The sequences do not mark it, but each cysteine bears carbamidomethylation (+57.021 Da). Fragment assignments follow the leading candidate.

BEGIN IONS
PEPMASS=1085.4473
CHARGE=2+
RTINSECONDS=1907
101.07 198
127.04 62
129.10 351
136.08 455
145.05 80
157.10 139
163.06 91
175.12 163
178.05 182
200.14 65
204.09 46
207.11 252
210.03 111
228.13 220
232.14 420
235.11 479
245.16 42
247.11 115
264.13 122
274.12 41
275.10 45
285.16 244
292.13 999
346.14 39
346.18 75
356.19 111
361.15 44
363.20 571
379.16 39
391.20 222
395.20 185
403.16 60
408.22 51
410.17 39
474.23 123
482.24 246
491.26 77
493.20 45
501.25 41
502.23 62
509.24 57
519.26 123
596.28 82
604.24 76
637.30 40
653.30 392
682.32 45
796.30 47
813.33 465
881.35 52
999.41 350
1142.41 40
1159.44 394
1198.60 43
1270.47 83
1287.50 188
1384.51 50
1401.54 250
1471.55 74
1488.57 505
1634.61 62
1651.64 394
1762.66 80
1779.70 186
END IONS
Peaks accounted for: 175.12 y1 +R, 232.14 y2 +G, 395.20 y3 +Y, 482.24 y4 +S, 596.28 y5 +N, 653.30 y6 +G, 813.33 y7 +C, 999.41 y8 +W, 1159.44 y9 +C, 1287.50 y10 +Q, 1401.54 y11 +N, 1488.57 y12 +S, 1651.64 y13 +Y, 1779.70 y14 +Q, 235.11 b2 +YA, 292.13 b3 +G, 391.20 b4 +V, 519.26 b5 +Q, 682.32 b6 +Y, 796.30 y7-NH3, 1142.41 y9-NH3, 1270.47 y10-NH3, 1384.51 y11-NH3, 1471.55 y12-NH3, 1634.61 y13-NH3, 1762.66 y14-NH3, 881.35 y14-H2O^2, 274.12 b3-H2O, 501.25 b5-H2O, 502.23 b5-NH3, 207.11 a2, 264.13 a3, 363.20 a4, 491.26 a5, 129.10 GV-CO internal, 157.10 GV internal, 200.14 VQ-CO internal, 228.13 VQ internal, 285.16 GVQ internal, 356.19 AGVQ internal, 361.15 QYS-H2O internal, 379.16 QYS internal, 493.20 QYSN internal, 101.07 Q immonium, 136.08 Y immonium
ID: YAGVQYSNQCWCGNSYGR 0.99
Formula: C92H128N28O30S2
Mass error: +0.4 ppm
Explained intensity: 88%

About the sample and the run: The sample analysed here came from Macrostomum lignano. The study identifies the proteins behind temporary adhesion in the flatworm Macrostomum lignano. Adhesive footprints from intact and tail-amputated worms, deglycosylated tail tissue, and lectin PNA pull-downs with blocked-lectin controls were analysed by LC-MS/MS after digestion with different proteases. Digestion protease: trypsin. The mass spectrometer used was Q Exactive, with HCD as the fragmentation method.